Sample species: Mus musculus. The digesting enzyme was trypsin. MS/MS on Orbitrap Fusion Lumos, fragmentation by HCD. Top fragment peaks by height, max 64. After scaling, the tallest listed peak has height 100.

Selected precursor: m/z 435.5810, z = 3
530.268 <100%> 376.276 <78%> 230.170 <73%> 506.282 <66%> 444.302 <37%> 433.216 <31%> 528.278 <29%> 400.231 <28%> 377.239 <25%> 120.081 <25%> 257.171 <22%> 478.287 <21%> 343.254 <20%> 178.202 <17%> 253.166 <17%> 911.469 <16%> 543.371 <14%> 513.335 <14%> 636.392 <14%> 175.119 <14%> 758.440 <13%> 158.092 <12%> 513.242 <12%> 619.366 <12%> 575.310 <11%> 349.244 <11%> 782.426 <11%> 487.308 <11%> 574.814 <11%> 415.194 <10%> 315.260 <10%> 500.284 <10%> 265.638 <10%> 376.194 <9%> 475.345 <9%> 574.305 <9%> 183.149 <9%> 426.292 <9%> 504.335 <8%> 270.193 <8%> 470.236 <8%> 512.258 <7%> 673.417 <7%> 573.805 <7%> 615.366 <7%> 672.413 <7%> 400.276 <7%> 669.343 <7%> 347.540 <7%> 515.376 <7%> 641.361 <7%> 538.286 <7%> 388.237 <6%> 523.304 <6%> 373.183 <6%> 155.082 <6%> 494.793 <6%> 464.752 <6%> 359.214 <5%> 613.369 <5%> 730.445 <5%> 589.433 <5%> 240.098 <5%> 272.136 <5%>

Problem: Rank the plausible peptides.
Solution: [+229.1629]-FELRPGSGGR
How sure: secure

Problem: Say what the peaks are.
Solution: 175.119 (y1 +R), 376.194 (y4 +SGG), 433.216 (y5 +G), 530.268 (y6 +P), 265.638 (y6++), 400.231 (y8++ +LR), 464.752 (y9++ +E), 377.239 (b1 +[+229.1629]-F), 506.282 (b2 +E), 619.366 (b3 +L), 388.237 (b4++ +R), 158.092 (y1-NH3), 272.136 (y3-NH3), 512.258 (y6-H2O), 513.242 (y6-NH3), 669.343 (y7-NH3), 782.426 (y8-NH3), 911.469 (y9-NH3), 758.440 (b4-NH3), 349.244 (a1), 478.287 (a2), 155.082 (int. PG), 270.193 (int. LR), 120.081 (immonium F), 230.170 (intact tag)

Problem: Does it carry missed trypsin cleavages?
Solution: Count: 0.

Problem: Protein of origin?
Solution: 5-oxoprolinase (Oplah, Q8K010), residues 1162 to 1171.